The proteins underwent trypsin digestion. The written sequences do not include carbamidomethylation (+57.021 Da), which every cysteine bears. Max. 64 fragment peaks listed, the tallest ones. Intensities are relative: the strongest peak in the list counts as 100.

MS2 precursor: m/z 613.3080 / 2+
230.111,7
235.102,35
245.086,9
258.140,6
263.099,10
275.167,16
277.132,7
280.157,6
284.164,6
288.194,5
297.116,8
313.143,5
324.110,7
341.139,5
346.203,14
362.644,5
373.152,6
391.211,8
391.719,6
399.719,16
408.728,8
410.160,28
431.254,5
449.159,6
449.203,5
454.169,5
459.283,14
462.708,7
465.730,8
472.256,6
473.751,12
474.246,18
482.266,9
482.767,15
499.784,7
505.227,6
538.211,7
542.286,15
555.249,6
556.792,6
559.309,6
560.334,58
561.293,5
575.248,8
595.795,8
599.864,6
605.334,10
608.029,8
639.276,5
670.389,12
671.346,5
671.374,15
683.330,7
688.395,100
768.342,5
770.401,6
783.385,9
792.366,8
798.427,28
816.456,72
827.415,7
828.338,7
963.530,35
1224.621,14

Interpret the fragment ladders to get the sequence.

For the precursor at m/z 613.3080 in charge state 2+, the neutral mass is 1224.601 Da.

The y series is read from the C-terminus and starts from water plus a proton (19.018):
y2 275.167: +256.149 = a mass that would fit K + Q
y3 346.203: +71.036 = A
y4 459.283: +113.080 = L/I
y5 560.334: +101.051 = T
y6 688.395: +128.061 = Q
y7 816.456: +128.061 = Q
y8 963.530: +147.074 = F
Remainder from the last y ion to MH+: 262.08 = a mass that would fit D + F, or D + M(+15.99), or M + M

b series, N-terminal residue first, counted from a proton (1.007):
b2 263.099: +262.092 = a mass that would fit D + F, or M + M
b3 410.160: +147.061 = F

The steps fix [262.092]FQQTLA[256.149], where a mass stands for residues that they leave open. Mass does not tell L from I, so L stands for either.

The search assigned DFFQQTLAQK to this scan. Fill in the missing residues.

DF weighs 262.095, for the gap of 262.092.
QK weighs 256.154, for the gap of 256.149.
Calculated mass 1224.614 Da; observed 1224.601 Da.

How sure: 0.99
Annotated peaks:
y2: 275.167
y3: 346.203
y4: 459.283
y5: 560.334
y6: 688.395
y7: 816.456
y7²⁺: 408.728
y8: 963.530
y8²⁺: 482.266
b2: 263.099
b3: 410.160
y2-NH3: 258.140
y6-H2O: 670.389
y6-NH3: 671.374
y7-H2O: 798.427
y7-H2O²⁺: 399.719
y8-NH3²⁺: 473.751
b2-H2O: 245.086
a2: 235.102
int. QT: 230.111